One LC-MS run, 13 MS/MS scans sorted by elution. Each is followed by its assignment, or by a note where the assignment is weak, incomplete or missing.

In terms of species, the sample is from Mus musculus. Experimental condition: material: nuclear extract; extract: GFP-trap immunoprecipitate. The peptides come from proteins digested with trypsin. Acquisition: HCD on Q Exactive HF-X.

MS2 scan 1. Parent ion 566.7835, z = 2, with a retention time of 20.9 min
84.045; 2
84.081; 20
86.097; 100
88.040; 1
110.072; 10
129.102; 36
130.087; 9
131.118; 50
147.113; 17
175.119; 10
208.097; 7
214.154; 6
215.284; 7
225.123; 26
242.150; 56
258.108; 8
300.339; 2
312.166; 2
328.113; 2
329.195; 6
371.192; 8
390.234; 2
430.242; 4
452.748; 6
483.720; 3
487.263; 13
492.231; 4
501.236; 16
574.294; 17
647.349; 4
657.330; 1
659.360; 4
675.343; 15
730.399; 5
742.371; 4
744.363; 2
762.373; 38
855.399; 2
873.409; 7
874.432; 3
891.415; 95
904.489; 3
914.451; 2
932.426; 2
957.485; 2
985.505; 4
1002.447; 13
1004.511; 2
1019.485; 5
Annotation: 86.10 [L/I immonium] | 891.42 [y9] | 242.15 [b2] | 762.37 [y8] | 225.12 [b2-NH3] | 574.29 [y6] | 501.24 [y10-H2O++] | 675.34 [y7] | 487.26 [y5] | 1002.45 [y10-NH3] | 175.12 [y1] | 258.11 [internal-QE] | 371.19 [b3] | 873.41 [y9-H2O] | 214.15 [a2] | 329.20 [y3] | 430.24 [y4] | 744.36 [y8-H2O] | 312.17 [y3-NH3] | 84.05 [E-H2O immonium] | 657.33 [y7-H2O]
Peptide: LQESTSGTGPR (prob. 0.99)
Precursor mass error: +0.4 ppm

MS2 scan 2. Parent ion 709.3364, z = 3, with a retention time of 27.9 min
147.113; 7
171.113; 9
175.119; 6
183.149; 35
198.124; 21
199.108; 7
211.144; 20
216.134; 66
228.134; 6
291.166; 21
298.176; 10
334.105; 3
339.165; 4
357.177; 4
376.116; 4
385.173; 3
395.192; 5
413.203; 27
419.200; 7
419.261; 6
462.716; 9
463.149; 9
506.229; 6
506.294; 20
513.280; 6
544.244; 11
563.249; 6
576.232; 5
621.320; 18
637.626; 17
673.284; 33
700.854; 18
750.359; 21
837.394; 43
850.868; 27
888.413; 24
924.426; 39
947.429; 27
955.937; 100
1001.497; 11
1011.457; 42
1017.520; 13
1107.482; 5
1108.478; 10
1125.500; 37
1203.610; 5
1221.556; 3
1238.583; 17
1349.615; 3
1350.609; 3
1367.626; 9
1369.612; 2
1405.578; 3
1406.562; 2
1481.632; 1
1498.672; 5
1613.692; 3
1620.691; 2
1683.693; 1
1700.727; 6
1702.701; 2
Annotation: 955.94 [y18++] | 216.13 [b2] | 837.39 [y8] | 1011.46 [y10] | 924.43 [y9] | 1125.50 [y11] | 183.15 [internal-PL-CO] | 673.28 [internal-PLSDME] | 850.87 [y16++] | 413.20 [internal-PLSD] | 947.43 [y18-NH3++] | 888.41 [b8] | 750.36 [y7] | 291.17 [y3] | 198.12 [b2-H2O] | 211.14 [internal-PL] | 506.29 [y5] | 621.32 [y6] | 1238.58 [y12] | 637.63 [y18+++] | 1001.50 [b9] | 544.24 [internal-PLSDM] | 298.18 [internal-PLS] | 1108.48 [y11-NH3] | 462.72 [y9++] | 1367.63 [y13] | 463.15 [internal-SDME] | 199.11 [b2-NH3] | 419.20 [y8++] | 147.11 [y1] | 563.25 [y11++] | 506.23 [y10++] | 419.26 [y4] | 228.13 [internal-LN] | 1700.73 [y16] | 1107.48 [y11-H2O] | 1498.67 [y14] | 357.18 [internal-ELN] | 339.17 [internal-ELN-H2O] | 376.12 [internal-DME] | 1221.56 [y12-NH3] | 334.11 [internal-SDM] | 1350.61 [y13-NH3] | 1613.69 [y15] | 1349.62 [y13-H2O] | 1620.69 [b15] | 1683.69 [y16-NH3] | 1481.63 [y14-NH3]
Peptide: SKPLSDMELNSSSEDSKGSK (prob. 0.99)
Precursor mass error: +1.4 ppm

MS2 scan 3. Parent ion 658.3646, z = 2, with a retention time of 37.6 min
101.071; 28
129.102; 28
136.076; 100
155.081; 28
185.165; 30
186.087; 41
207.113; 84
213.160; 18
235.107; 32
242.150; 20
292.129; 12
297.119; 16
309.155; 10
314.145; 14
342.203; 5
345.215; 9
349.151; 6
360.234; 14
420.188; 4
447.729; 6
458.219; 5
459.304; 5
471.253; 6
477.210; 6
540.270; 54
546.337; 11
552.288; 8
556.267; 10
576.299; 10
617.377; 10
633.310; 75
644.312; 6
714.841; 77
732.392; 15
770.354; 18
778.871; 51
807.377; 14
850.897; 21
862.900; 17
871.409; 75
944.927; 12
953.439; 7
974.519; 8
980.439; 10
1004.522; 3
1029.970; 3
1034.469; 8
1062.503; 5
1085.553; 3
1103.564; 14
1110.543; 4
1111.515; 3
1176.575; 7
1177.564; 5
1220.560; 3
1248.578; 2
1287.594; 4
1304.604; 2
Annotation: 185.17 [a2] | 129.10 [y1-H2O] | 213.16 [b2] | 1103.56 [y9] | 576.30 [b10-H2O++] | 617.38 [y5] | 552.29 [y9++] | 974.52 [y8] | 471.25 [b4] | 342.20 [b3] | 1085.55 [y9-H2O]
Peptide: VLEEVESLNRK (prob. 0.90)
Precursor mass error: +0.2 ppm
Another precursor seems to contribute: GFSQYGVSGSPTK, charge 2, m/z 657.82; its peaks: 292.13 [b3] | 345.22 [y3] | 420.19 [b4] | 732.39 [y8] | 1110.54 [y11]

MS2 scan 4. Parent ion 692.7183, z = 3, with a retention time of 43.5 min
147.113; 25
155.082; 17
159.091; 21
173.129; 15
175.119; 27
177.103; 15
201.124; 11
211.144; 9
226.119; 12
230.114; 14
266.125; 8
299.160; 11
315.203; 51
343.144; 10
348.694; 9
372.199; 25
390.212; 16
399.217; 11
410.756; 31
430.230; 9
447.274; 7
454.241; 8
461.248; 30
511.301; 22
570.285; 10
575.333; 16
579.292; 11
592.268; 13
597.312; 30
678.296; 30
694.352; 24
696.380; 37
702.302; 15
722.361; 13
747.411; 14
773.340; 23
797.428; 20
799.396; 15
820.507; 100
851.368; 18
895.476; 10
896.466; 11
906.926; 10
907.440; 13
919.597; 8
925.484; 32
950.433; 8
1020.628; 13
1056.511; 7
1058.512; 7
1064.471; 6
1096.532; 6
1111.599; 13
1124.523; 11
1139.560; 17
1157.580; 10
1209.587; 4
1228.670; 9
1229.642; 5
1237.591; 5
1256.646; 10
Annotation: 820.51 [y7] | 696.38 [b6] | 925.48 [b8] | 410.76 [y7++] | 597.31 [b5] | 372.20 [b3] | 147.11 [y1] | 511.30 [y4] | 797.43 [b7] | 1139.56 [b10-H2O] | 575.33 [internal-PLVHQ] | 390.21 [b7-H2O++] | 173.13 [internal-VT-CO] | 230.11 [internal-TQ] | 1020.63 [y9] | 226.12 [internal-QP] | 201.12 [internal-VT] | 399.22 [b7++] | 299.16 [b5++] | 579.29 [b10++] | 570.29 [b10-H2O++] | 1256.65 [b11] | 1157.58 [b10] | 348.69 [b6++] | 211.14 [internal-PL] | 266.13 [internal-HQ] | 454.24 [b8-H2O++] | 447.27 [internal-PLVH]
Peptide: RSQPQVTQMTVPLVHQVK (prob. 0.99)
Precursor mass error: +1.0 ppm

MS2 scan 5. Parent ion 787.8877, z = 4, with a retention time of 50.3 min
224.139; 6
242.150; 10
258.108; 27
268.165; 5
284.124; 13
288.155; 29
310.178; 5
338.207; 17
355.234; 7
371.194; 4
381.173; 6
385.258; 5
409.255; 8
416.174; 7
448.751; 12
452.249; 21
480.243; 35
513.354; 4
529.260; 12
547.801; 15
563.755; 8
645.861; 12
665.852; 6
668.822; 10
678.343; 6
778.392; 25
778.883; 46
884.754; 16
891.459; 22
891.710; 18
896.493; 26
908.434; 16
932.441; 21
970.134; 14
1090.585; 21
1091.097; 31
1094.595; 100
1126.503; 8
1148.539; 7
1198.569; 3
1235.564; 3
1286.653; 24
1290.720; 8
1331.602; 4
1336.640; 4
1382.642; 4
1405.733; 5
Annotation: 338.21 [b3-NH3] | 908.43 [y26+++] | 884.75 [y25+++] | 242.15 [b2] | 668.82 [y12++] | 563.76 [y10++] | 1126.50 [y10] | 355.23 [b3] | 1148.54 [y21++] | 224.14 [b2-H2O] | 310.18 [y2] | 1336.64 [y12]
Peptide: QLLAAGAEVNTKGLDDDTPLHDAANNGHYK (prob. 0.90)
Precursor mass error: -0.1 ppm
Another precursor seems to contribute: APDPVPTPGPASAQLR, charge 2, m/z 787.42; its peaks: 284.12 [b3] | 480.24 [b5] | 678.34 [b7] | 896.49 [y9] | 1094.60 [y11] | 1290.72 [y13]

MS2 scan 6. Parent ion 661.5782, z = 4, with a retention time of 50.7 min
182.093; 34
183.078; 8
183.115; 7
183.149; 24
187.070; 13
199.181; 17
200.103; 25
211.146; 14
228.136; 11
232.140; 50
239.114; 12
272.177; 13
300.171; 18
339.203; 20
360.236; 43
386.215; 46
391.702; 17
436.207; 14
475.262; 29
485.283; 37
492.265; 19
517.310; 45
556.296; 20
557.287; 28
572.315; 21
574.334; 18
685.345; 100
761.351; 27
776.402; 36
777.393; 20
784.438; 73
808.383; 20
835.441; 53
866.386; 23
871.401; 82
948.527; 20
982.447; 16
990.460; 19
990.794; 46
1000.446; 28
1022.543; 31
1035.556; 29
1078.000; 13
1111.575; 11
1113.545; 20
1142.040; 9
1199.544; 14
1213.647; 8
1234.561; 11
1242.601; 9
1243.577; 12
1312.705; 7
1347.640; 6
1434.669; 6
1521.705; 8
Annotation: 685.35 [b6] | 871.40 [y8] | 557.29 [b5] | 1000.45 [y9] | 761.35 [y14++] | 866.39 [y16-NH3++] | 1113.55 [y10] | 339.20 [internal-QPL] | 391.70 [b7++] | 982.45 [y9-H2O] | 436.21 [y4] | 1243.58 [y11-NH3] | 1242.60 [y11-H2O] | 1521.71 [y14] | 1434.67 [y13] | 1347.64 [y12]
Peptide: MRTPAQPLQVSSSFLEPNHSSSSR (prob. 0.90)
Precursor mass error: -1.3 ppm

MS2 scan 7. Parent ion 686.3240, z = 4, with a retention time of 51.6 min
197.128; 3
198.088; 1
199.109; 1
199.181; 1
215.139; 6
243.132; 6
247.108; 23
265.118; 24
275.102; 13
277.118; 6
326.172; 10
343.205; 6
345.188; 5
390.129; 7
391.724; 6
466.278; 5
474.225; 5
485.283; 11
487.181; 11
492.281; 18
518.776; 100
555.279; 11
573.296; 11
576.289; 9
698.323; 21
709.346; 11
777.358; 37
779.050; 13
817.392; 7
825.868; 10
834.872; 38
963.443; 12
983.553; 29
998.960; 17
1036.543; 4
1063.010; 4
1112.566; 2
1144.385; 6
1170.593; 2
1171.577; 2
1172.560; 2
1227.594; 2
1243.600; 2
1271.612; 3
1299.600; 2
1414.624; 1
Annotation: 518.78 [y8++] | 834.87 [y14++] | 777.36 [y13++] | 265.12 [a2] | 698.32 [y11++] | 998.96 [y18++] | 275.10 [b2-H2O] | 779.05 [y21+++] | 963.44 [y17++] | 487.18 [b4-H2O] | 326.17 [internal-DPL] | 825.87 [y14-H2O++] | 576.29 [y9++] | 817.39 [y22+++] | 390.13 [b3-H2O] | 1063.01 [y19++] | 1036.54 [y8]
Peptide: EYDPLKAGSIDGTDEDPHDRAVWR (prob. 0.90)
Precursor mass error: -0.5 ppm

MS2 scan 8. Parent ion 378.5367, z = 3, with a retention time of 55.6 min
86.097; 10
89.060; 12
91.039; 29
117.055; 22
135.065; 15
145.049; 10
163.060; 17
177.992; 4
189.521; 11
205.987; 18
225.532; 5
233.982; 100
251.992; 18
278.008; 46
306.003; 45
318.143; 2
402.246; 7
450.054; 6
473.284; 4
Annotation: 86.10 [L/I immonium] | 402.25 [y3] | 473.28 [y4] | 318.14 [b3-H2O]
Peptide: FSTPDLALNR (prob. 0.60)

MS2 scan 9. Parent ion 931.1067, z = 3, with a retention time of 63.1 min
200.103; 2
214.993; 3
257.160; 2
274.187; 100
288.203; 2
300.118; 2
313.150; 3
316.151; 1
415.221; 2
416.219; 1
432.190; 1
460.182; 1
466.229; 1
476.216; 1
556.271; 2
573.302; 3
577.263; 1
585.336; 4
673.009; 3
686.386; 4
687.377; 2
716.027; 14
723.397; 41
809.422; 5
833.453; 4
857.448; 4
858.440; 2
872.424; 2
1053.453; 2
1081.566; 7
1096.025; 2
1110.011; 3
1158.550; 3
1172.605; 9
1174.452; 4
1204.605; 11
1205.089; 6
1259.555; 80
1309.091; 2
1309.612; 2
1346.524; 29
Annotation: 274.19 [y2] | 1259.56 [b24++] | 723.40 [y13++] | 1346.52 [b13] | 809.42 [y15++] | 686.39 [y6] | 857.45 [y8] | 1110.01 [b21++] | 573.30 [y5] | 257.16 [y2-NH3] | 1309.09 [b25++] | 300.12 [internal-PSD] | 556.27 [y5-NH3] | 460.18 [b4] | 432.19 [a4]
Peptide: [Acetyl]-SSGWADERGGEGDGRIYVGNLPSDVR (prob. 0.90)
Precursor mass error: +0.9 ppm

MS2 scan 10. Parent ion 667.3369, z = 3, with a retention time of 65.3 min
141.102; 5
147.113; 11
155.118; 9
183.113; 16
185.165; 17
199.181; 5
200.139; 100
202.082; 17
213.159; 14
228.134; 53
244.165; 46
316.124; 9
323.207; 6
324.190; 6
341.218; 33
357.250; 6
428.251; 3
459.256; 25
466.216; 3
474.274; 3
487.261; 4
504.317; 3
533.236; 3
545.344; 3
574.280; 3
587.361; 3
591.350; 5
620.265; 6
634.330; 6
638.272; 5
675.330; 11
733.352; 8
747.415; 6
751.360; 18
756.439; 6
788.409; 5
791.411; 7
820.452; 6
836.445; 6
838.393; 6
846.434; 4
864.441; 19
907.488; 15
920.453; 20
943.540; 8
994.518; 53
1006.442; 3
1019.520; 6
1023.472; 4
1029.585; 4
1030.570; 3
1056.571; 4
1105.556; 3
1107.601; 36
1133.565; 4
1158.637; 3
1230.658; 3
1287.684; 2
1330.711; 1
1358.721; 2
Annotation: 459.26 [y4] | 864.44 [b8] | 751.36 [b7] | 147.11 [y1] | 675.33 [y6] | 733.35 [b7-H2O] | 836.45 [a8] | 838.39 [y7] | 1023.47 [y9] | 846.43 [b8-H2O] | 574.28 [y5] | 1006.44 [y9-NH3]
Peptide: KYSDISGLLANYTDPQSK (prob. 0.90)
Precursor mass error: -0.5 ppm
Another precursor seems to contribute: NLLSSTQSFIPK, charge 2, m/z 667.87; its peaks: 228.13 [b2] | 244.17 [y2] | 341.22 [b3] | 357.25 [y3] | 428.25 [b4] | 504.32 [y4] | 591.35 [y5] | 820.45 [y7] | 907.49 [y8] | 994.52 [y9] | 1107.60 [y10]

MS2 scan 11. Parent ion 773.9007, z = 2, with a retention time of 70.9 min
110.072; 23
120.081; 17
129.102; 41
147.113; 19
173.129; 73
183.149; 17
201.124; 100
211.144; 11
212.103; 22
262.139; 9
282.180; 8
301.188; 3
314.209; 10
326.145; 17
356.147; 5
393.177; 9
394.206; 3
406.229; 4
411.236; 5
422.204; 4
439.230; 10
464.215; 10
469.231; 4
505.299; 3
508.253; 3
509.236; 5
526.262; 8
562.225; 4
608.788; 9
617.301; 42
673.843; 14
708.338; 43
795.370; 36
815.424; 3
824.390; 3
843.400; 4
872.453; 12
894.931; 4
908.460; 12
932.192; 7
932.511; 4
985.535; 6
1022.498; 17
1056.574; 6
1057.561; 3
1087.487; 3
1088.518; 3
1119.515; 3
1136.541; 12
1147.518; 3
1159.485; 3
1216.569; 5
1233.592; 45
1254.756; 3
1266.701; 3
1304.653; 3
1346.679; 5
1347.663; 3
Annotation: 201.12 [b2] | 173.13 [a2] | 1233.59 [y11] | 708.34 [y6] | 617.30 [y11++] | 129.10 [y1-H2O] | 795.37 [y7] | 212.10 [internal-PN] | 147.11 [y1] | 183.15 [internal-LP-CO] | 326.15 [internal-PNN] | 1022.50 [y9] | 120.08 [F immonium] | 673.84 [y12++] | 1136.54 [y10] | 908.46 [y8] | 211.14 [internal-LP] | 439.23 [internal-LPNN] | 464.22 [y4] | 314.21 [b3] | 393.18 [y3] | 262.14 [y2] | 608.79 [y11-NH3++] | 526.26 [internal-PNNLS] | 1346.68 [y12] | 1216.57 [y11-NH3] | 1119.52 [y10-NH3]
Peptide: TVLPNNLSPFAMDK (prob. 0.99)
Precursor mass error: +0.5 ppm

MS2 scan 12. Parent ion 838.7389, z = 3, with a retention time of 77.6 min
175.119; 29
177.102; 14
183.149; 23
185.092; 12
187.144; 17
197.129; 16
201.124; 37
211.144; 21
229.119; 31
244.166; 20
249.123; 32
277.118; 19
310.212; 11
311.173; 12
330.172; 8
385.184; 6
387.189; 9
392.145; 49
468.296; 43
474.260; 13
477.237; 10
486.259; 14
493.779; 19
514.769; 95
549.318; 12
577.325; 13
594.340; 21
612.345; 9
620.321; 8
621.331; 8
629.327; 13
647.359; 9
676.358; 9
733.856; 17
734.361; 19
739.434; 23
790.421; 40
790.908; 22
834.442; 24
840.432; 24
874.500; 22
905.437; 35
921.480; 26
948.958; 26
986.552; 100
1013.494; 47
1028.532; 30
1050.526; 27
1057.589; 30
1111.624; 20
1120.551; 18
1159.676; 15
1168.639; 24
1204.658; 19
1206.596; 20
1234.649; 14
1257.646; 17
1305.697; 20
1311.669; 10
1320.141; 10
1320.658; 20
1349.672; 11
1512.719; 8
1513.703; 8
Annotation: 392.15 [b3] | 905.44 [y16++] | 249.12 [a2] | 1050.53 [y9] | 948.96 [y17++] | 921.48 [y8] | 834.44 [y7] | 277.12 [b2] | 1234.65 [y11] | 1349.67 [y12] | 1512.72 [y13]
Peptide: FEDILSPAEYDALESPSEAFRK (prob. 0.90)
Precursor mass error: -0.5 ppm
Another precursor seems to contribute: VETGVLKPGMVVTFAPVNVTTEVK, charge 3, m/z 839.14; its peaks: 229.12 [b2] | 387.19 [b4] | 486.26 [b5] | 986.55 [y9] | 1057.59 [y10] | 1111.62 [b11] | 1204.66 [y11]

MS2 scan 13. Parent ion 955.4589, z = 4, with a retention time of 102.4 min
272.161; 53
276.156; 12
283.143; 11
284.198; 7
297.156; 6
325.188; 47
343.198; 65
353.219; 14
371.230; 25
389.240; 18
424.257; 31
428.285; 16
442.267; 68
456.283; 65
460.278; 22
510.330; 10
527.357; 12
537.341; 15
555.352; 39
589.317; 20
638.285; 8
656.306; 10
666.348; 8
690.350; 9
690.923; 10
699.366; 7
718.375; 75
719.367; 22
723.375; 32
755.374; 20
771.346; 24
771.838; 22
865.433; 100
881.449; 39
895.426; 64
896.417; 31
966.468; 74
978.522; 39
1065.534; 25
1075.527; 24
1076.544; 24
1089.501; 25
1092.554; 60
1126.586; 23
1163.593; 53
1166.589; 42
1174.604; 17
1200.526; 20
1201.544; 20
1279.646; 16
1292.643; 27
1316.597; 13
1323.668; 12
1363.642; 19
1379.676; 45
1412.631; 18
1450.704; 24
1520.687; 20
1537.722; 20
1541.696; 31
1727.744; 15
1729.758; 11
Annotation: 865.43 [y7] | 718.38 [y6] | 442.27 [y4-H2O] | 456.28 [b5] | 343.20 [b4] | 1092.55 [y9] | 272.16 [b3] | 1163.59 [y10] | 325.19 [b4-H2O] | 1379.68 [y12] | 555.35 [b6] | 978.52 [y8] | 1292.64 [y11] | 371.23 [y3-H2O] | 1075.53 [y9-NH3] | 1450.70 [y13] | 460.28 [y4] | 1537.72 [y14] | 589.32 [y5] | 389.24 [y3] | 1412.63 [b27-NH3++] | 428.29 [a5] | 537.34 [b6-H2O] | 276.16 [y2] | 527.36 [a6] | 283.14 [internal-PQG] | 690.35 [y12++] | 284.20 [internal-ALV]
Peptide: AISALVPQGGPVLCRDEMEEWSASEANLFEEALEK (prob. 0.99)
Precursor mass error: -3.0 ppm